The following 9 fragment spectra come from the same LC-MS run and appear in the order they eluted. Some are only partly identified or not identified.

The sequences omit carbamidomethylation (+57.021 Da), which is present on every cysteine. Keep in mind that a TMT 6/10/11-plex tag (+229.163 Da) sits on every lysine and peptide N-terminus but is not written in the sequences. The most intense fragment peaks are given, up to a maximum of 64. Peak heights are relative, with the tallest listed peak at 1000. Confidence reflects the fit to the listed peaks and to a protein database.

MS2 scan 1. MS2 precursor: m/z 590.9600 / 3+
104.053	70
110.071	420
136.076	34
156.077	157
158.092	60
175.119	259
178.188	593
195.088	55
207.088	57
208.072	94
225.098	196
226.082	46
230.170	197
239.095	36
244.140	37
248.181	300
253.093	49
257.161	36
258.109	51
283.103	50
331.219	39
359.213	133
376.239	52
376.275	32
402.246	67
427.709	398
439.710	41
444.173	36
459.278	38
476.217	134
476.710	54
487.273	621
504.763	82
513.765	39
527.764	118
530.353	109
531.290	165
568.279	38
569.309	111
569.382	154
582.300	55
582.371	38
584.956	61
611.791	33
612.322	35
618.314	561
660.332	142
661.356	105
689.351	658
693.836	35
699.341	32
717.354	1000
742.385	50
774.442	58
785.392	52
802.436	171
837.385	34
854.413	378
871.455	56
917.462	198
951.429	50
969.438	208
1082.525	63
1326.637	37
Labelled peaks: y1 +R (175.12), y3 +QV (402.25), y4 +E (531.29), y5 +E (660.33), y6 +G (717.35), y7 +H (854.41), y7 2+ (427.71), y8 +N(+0.98) (969.44), y9 +L (1082.53), b1 +E (359.21), b2 +Q (487.27), b3 +M (618.31), b4 +A (689.35), b5 +L (802.44), b6 +N(+0.98) (917.46), b7 2+ +H (527.76), y1-NH3 (158.09), y2-NH3 (257.16), y6-H2O (699.34), y7-NH3 (837.39), y8-H2O (951.43), y8-H2O 2+ (476.22), y8-NH3 2+ (476.71), y10-H2O 2+ (568.28), b9-H2O 2+ (611.79), a1 (331.22), a2 (459.28), a4 (661.36), a5 (774.44), precursor-H2O 3+ (584.96), int(HG) (195.09), int(N(+0.98)H-CO) (225.10), int(N(+0.98)H) (253.09), int(EQ) (258.11), int(GEEQ) (444.17), immonium M (104.05), immonium H (110.07), cleaved tag (230.17)
Peptide: EQMALN(+0.98)HGEEQVR
Conf.: almost certain, 99%
PTMs: deamidation on N6
Calculated mass: 1769.8569 Da
Intensity explained: 75%

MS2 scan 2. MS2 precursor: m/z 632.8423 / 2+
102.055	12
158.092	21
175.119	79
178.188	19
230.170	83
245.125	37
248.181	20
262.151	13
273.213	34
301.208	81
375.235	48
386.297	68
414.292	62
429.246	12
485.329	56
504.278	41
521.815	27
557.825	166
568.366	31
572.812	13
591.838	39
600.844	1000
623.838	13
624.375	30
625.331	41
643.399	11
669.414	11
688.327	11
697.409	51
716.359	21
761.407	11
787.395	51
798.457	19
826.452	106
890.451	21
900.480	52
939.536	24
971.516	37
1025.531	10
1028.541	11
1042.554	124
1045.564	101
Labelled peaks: y1 +R (175.12), y2 +S (262.15), y3 +I (375.24), y4 +E (504.28), b1 +A (301.21), b2 +I (414.29), b3 +A (485.33), b5 +M(+15.99)E (761.41), b6 +E (890.45), y1-NH3 (158.09), y2-NH3 (245.13), y6-CH4SO (716.36), y7-CH4SO (787.40), y8-CH4SO (900.48), b4-CH4SO (568.37), b5-CH4SO (697.41), b6-CH4SO (826.45), b7-CH4SO (939.54), a1 (273.21), a2 (386.30), precursor-CH4SO 2+ (600.84), precursor-H2O 2+ (623.84), immonium E (102.06), cleaved tag (230.17)
Peptide: AIAM(+15.99)EEISR
Conf.: almost certain, 99%
PTMs: oxidation on M4
Calculated mass: 1263.6696 Da
Intensity explained: 74%

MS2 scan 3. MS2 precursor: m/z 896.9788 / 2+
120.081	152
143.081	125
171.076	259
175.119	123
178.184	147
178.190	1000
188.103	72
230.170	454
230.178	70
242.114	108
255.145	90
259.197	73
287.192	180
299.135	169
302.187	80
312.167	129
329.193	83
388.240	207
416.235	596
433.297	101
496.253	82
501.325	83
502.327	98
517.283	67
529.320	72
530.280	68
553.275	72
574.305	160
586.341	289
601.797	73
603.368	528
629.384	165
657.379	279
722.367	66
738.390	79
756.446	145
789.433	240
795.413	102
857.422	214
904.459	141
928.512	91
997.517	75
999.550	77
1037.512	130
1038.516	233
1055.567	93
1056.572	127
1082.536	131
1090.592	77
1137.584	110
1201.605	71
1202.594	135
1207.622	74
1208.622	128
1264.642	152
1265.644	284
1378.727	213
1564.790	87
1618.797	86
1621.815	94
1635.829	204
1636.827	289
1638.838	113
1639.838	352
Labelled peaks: y1 +R (175.12), y3 +GP (329.19), y8 (738.39), y9 +G (795.41), y12 +GNA (1037.51), y14 +AV (1207.62), y15 +G (1264.64), b1 +G (287.19), b2 +E (416.24), b3 +I (529.32), b4 +G (586.34), b5 +A (657.38), b6 +V (756.45), b10 (1055.57), y2-NH3 (255.15), y3-NH3 (312.17), y5-NH3 (496.25), y6-NH3 (553.28), a1 (259.20), a2 (388.24), a3 (501.33), a5 (629.38), int(AGP(+15.99)) (242.11), int(GP(+15.99)AG) (299.14), cleaved tag (230.17)
Peptide: GEIGAVGNAGPAGP(+15.99)AGPR
Conf.: more likely than not, 70%

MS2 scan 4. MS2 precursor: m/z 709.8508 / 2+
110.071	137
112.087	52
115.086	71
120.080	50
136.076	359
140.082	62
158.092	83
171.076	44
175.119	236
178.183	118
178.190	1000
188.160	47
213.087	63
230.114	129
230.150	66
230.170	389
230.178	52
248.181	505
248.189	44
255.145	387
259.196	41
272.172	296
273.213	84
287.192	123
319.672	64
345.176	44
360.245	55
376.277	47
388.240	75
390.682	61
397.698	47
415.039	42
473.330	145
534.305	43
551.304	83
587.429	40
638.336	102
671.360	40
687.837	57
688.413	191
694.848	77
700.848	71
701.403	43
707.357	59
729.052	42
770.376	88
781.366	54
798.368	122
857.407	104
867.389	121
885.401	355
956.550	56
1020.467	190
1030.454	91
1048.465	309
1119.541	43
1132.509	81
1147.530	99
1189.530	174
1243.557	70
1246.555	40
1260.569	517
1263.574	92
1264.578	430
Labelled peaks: y1 +R (175.12), y2 +P (272.17), y4 +YV (534.31), y6 +CS (781.37), y9 +TYS (1132.51), b1 +G (287.19), b2 +T (388.24), b3 +Y (551.30), b4 +S (638.34), b5 +C (798.37), b6 +S (885.40), b7 +Y (1048.47), b8 +V (1147.53), y1-NH3 (158.09), y2-NH3 (255.15), b6-H2O (867.39), b7-H2O (1030.45), a1 (259.20), a2 (360.25), a5 (770.38), a6 (857.41), a7 (1020.47), a8 (1119.54), precursor-H2O 2+ (700.85), immonium R-NH3 (112.09), immonium Y (136.08), cleaved tag (230.17)
Peptide: GTYSCSYVPR
Conf.: almost certain, 99%
PTMs: only the fixed ones
Calculated mass: 1417.6863 Da
Intensity explained: 46%

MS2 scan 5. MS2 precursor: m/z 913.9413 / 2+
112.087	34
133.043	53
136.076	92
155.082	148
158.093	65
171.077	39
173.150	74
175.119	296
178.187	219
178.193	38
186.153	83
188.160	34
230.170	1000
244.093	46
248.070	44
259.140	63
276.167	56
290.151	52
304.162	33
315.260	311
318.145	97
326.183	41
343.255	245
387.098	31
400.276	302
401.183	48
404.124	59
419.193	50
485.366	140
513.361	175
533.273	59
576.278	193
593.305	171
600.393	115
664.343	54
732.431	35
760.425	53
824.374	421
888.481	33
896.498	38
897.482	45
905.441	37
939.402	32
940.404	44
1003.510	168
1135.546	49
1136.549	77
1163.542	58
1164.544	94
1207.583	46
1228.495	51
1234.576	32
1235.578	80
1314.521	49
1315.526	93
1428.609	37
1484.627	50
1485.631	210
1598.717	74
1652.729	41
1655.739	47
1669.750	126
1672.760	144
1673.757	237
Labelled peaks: y1 +R (175.12), y2 +T (276.17), y5 +PGY (593.31), y6 +A (664.34), y7 +C (824.37), y8 +D (939.40), y11 +SCQ (1314.52), y13 +GL (1484.63), b1 +I (343.26), b2 +G (400.28), b3 +L (513.36), b4 +S (600.39), b5 +C (760.43), b6 +Q (888.48), b7 +D (1003.51), b8 +C (1163.54), b9 +A (1234.58), y1-NH3 (158.09), y2-NH3 (259.14), y5-NH3 (576.28), a1 (315.26), a3 (485.37), a5 (732.43), a8 (1135.55), int(PG) (155.08), int(QD) (244.09), int(SC) (248.07), int(PGY) (318.15), int(CQD) (404.12), int(PGYT) (419.19), immonium R-NH3 (112.09), immonium C(cam) (133.04), immonium Y (136.08), cleaved tag (230.17)
Peptide: IGLSCQDCAPGYTR
Conf.: almost certain, 99%
PTMs: only the fixed ones
Calculated mass: 1825.8654 Da
Intensity explained: 68%

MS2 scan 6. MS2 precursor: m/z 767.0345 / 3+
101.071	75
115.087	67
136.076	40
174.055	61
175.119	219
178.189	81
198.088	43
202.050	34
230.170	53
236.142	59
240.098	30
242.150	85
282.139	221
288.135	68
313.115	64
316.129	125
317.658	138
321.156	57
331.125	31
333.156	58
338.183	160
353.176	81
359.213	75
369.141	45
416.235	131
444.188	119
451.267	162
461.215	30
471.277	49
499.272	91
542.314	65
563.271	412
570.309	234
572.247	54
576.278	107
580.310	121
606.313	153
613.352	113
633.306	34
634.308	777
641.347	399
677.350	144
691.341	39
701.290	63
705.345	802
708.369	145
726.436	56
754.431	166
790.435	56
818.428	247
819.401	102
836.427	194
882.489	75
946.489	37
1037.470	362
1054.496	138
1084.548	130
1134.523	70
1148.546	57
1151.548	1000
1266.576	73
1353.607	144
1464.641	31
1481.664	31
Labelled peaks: y1 +R (175.12), y2 +Y (338.18), y3 +L (451.27), y4 +E (580.31), y5 +Q (708.37), y6 +Q (836.43), y7 +W(+31.99) (1054.50), y8 +P (1151.55), y8 2+ (576.28), y9 +D (1266.58), y10 +S (1353.61), y11 +Q (1481.66), b1 +E (359.21), b2 +G (416.24), b3 +M(+15.99) (563.27), b4 +A (634.31), b5 +A (705.35), b6 +L (818.43), b7 +Q (946.49), b9 +SD (1148.55), y2-NH3 (321.16), y5-NH3 (691.34), y6-NH3 (819.40), y7-NH3 (1037.47), y8-NH3 (1134.52), y11-NH3 (1464.64), b3-CH4SO (499.27), b4-CH4SO (570.31), b5-CH4SO (641.35), b6-CH4SO (754.43), b7-CH4SO (882.49), b9-CH4SO (1084.55), a4 (606.31), a5 (677.35), a6 (790.44), int(LQ) (242.15), int(PW(+31.99)-CO) (288.14), int(QSD-H2O) (313.12), int(PW(+31.99)) (316.13), int(QSD) (331.13), int(PW(+31.99)Q) (444.19), int(PW(+31.99)QQ) (572.25), int(PW(+31.99)QQE) (701.29), immonium Q (101.07), immonium Y (136.08), cleaved tag (230.17)
Peptide: EGM(+15.99)AALQSDPW(+31.99)QQELYR
Conf.: highly likely, 90%
PTMs: oxidation on M3 and dioxidation on W11
Calculated mass: 2298.0790 Da
Intensity explained: 86%

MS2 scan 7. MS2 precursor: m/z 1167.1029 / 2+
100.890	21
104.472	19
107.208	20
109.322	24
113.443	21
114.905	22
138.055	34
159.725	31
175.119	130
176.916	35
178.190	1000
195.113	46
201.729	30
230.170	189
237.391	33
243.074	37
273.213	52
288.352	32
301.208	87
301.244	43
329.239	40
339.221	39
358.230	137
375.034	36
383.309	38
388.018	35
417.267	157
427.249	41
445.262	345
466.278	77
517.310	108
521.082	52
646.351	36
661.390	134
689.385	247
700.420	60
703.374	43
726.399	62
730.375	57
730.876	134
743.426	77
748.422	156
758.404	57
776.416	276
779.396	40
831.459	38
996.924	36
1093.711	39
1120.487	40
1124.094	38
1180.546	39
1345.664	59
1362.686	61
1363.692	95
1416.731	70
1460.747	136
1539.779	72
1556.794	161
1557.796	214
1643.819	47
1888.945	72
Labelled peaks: y1 +R (175.12), y5 (517.31), y6 +E (646.35), y7 +G (703.37), y14 (1362.69), y15 2+ +P (730.38), y16 +P (1556.79), y17 +S (1643.82), b1 +A (301.21), b2 +G (358.23), b3 +S (445.26), b5 +PF (689.39), b6 +S (776.42), y14-NH3 (1345.66), y16-NH3 (1539.78), b3-H2O (427.25), b6-H2O (758.40), a1 (273.21), a3 (417.27), a5 (661.39), a6 (748.42), cleaved tag (230.17), y15 2+ M+1 (730.88), y14 M+1 (1363.69), y16 M+1 (1557.80)
Peptide: AGSPFSPPPSSSSLTGEAAISR picked at isotope +1
Conf.: almost certain, 99%
PTMs: only the fixed ones
Calculated mass: 2331.1909 Da
Intensity explained: 55%

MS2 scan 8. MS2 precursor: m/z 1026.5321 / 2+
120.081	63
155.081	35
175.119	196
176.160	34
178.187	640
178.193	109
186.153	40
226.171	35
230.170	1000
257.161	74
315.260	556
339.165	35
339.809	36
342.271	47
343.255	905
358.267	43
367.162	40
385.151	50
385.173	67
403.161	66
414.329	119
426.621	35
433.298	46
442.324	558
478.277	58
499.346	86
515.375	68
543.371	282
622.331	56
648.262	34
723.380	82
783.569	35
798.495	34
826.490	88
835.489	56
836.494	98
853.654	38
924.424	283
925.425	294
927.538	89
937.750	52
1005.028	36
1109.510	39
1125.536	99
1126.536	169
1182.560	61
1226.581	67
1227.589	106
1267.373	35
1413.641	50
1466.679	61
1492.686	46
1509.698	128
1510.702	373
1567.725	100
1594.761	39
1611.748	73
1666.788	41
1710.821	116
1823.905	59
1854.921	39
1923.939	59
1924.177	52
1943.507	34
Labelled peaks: y1 +R (175.12), y4 +GFV (478.28), y6 +GS (622.33), y7 +T (723.38), y10 +PSW(+31.99) (1125.54), y11 +T (1226.58), y14 +PGE (1509.70), b1 +L (343.26), b2 +V (442.32), b3 +T (543.37), b6 +PGE (826.49), b7 +T (927.54), y2-NH3 (257.16), y8-NH3 (924.42), a1 (315.26), a2 (414.33), a3 (515.38), a6 (798.50), int(PG) (155.08), int(PSW(+31.99)-H2O) (385.15), int(TPGE) (385.17), int(PSW(+31.99)) (403.16), int(PSW(+31.99)TGS) (648.26), immonium F (120.08), cleaved tag (230.17), y8-NH3 M+1 (925.43)
Peptide: LVTPGETPSW(+31.99)TGSGFVR
Conf.: highly likely, 90%
PTMs: dioxidation on W10
Calculated mass: 2051.0527 Da
Intensity explained: 63%

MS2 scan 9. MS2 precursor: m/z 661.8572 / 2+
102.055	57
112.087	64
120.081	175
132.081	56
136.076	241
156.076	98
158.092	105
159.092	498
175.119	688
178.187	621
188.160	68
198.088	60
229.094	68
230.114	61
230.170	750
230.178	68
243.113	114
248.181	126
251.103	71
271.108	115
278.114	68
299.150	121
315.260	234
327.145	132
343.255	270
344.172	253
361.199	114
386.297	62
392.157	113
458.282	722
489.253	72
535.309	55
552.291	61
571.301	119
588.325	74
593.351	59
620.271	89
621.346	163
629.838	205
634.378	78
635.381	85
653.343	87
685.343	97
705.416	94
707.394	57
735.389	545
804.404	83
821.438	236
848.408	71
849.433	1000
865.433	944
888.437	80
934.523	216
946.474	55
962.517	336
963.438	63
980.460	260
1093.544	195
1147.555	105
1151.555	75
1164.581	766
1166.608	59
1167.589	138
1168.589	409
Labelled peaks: y1 +R (175.12), y2 +W (361.20), y4 +NL (588.33), y6 +YN (865.43), y7 +D (980.46), b1 +L (343.26), b2 +D (458.28), b3 +Y (621.35), b4 +N (735.39), b5 +N (849.43), b6 +L (962.52), y1-NH3 (158.09), y2-NH3 (344.17), y4-NH3 (571.30), y5-NH3 (685.34), y6-NH3 (848.41), y7-NH3 (963.44), a1 (315.26), a3 (593.35), a4 (707.39), a5 (821.44), a6 (934.52), precursor-NH3 2+ (653.34), int(NN) (229.09), int(YN) (278.11), int(YNN) (392.16), immonium R-NH3 (112.09), immonium Y (136.08), immonium W (159.09), cleaved tag (230.17)
Peptide: LDYNNLWR
Conf.: almost certain, 99%
PTMs: only the fixed ones
Calculated mass: 1321.6982 Da
Intensity explained: 64%

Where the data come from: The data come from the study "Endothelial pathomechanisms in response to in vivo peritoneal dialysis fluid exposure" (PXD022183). The biological source of the sample is Homo sapiens. The study examines how exposure to conventional glucose-based peritoneal dialysis fluid changes the proteome of peritoneal vascular endothelium. Omental arterioles were micro-dissected from biopsies of children on peritoneal dialysis and of age-matched controls with normal renal function, then compared by TMT multiplexed proteomics; a parallel in vitro endothelial cell model tested dialysis fluid with and without alanyl-glutamine. Protein cleavage by trypsin. Measured on Q Exactive (HCD).